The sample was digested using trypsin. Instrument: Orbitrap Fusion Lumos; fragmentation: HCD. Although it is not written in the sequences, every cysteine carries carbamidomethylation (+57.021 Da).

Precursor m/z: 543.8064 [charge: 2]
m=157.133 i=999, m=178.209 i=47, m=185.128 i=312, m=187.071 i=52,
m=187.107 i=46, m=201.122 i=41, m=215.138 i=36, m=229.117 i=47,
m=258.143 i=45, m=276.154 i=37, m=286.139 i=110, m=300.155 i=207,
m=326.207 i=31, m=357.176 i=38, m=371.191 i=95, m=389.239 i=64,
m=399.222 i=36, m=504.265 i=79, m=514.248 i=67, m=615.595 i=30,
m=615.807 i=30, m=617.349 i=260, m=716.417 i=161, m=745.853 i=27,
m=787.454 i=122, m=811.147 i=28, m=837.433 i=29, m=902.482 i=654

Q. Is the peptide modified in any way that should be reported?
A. No, none to report.

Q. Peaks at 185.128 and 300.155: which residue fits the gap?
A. Delta = 115.027; match: aspartate (D) (residue mass 115.027).

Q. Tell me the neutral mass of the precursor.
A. The value is 1085.598 Da, the product of (m/z − 1.00728) and 2.

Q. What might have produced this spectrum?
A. AIDAVLDLEK
Chance of being right: 0.99
Not ruled out: none found

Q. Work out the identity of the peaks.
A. 157.133 = a2 | 902.482 = y8 | 185.128 = b2 | 617.349 = y5 | 300.155 = b3 | 716.417 = y6 | 787.454 = y7 | 286.139 = int(DAV) | 371.191 = b4 | 504.265 = y4 | 389.239 = y3 | 187.071 = int(DA) | 229.117 = int(ID) | 258.143 = y2-H2O | 201.122 = int(ID-CO) | 276.154 = y2 | 399.222 = int(IDAV)

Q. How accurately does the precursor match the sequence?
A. The deviation from the calculated m/z of 543.8057 is +1.3 ppm.

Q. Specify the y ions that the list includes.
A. y2, y3, y4, y5, y6, y7 and y8.

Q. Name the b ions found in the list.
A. b2, b3 and b4.

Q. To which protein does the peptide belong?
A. Succinate dehydrogenase flavoprotein subunit (sdhA, I7FYK4), residues 90 to 99.